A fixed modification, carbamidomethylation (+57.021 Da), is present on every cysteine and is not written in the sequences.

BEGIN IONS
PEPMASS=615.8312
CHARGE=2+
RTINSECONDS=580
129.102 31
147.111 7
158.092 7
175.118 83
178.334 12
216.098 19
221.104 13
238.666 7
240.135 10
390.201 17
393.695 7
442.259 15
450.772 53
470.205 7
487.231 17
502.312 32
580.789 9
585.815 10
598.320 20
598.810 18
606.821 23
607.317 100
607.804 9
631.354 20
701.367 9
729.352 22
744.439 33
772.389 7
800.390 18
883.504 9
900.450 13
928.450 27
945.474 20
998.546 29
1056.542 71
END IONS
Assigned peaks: y_1-NH3 (158.09); y_1 (175.12); b_2 (216.10); y_7-NH3++ (442.26); y_7++ (450.77); b_4-NH3 (470.21); b_4 (487.23); y_4 (502.31); precursor-H2O++ (606.82); precursor-NH3++ (607.32); y_5 (631.35); b_6 (729.35); y_6 (744.44); b_7 (800.39); y_7-NH3 (883.50); a_8 (900.45); b_8 (928.45); y_8-NH3 (998.55); b_9 (1056.54)
Peptide: SQDRLEAQKR
Chance of being right: 99%
Elemental formula: C49H87N19O18
Theoretical neutral mass: 1229.6476 Da
Precursor mass error: +0.2 ppm
Explained intensity: 74%
From protein: Nucleobindin-1 (Nucb1, Q02819)
Residues: 377-386
Species: Mus musculus
Neutral mass: 1229.648 Da
Order not shown by the fragments: S1-Q2

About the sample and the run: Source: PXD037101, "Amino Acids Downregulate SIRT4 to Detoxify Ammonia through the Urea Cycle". Species of origin: Mus musculus. Digestion protease: trypsin. The spectra come from Orbitrap Fusion Lumos, and fragmentation was by HCD.